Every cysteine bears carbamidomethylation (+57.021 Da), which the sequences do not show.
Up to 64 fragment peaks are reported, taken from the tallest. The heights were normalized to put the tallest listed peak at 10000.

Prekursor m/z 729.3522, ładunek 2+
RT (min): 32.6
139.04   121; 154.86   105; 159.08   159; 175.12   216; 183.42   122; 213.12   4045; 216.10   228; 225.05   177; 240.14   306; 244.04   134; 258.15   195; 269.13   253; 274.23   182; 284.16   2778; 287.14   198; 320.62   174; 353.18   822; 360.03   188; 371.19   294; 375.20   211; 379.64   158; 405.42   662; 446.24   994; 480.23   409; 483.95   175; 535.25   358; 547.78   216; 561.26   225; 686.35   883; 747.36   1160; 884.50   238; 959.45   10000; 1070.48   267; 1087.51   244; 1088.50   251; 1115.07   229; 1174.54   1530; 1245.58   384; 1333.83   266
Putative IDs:
  [Acetyl]-AVASQPDSVDAAER | 99%
Mods: acetylation on the N-terminus
Molecular formula: C59H96N18O25
Theoretical neutral mass: 1456.6794 Da
Precursor mass error: +7.2 ppm
Matched intensity: 86%
Backbone bonds with an ion: 9 of 13
Taxon: Homo sapiens
Ion assignments: 159.08 (int(AS)), 175.12 (y1), 213.12 (b2), 216.10 (int(SQ)), 240.14 (int(VAS-H2O)), 258.15 (int(VAS)), 284.16 (b3), 287.14 (y2-NH3), 353.18 (b4-H2O), 371.19 (b4), 375.20 (y3), 446.24 (y4), 480.23 (y9²⁺), 535.25 (y10-H2O²⁺), 561.26 (y5), 747.36 (y7), 959.45 (y9), 1070.48 (y10-NH3), 1087.51 (y10), 1088.50 (y10 iso1), 1174.54 (y11), 1245.58 (y12)

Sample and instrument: The biological material was derived from Homo sapiens. Digestion: trypsin. The technique used to fragment the peptides was HCD.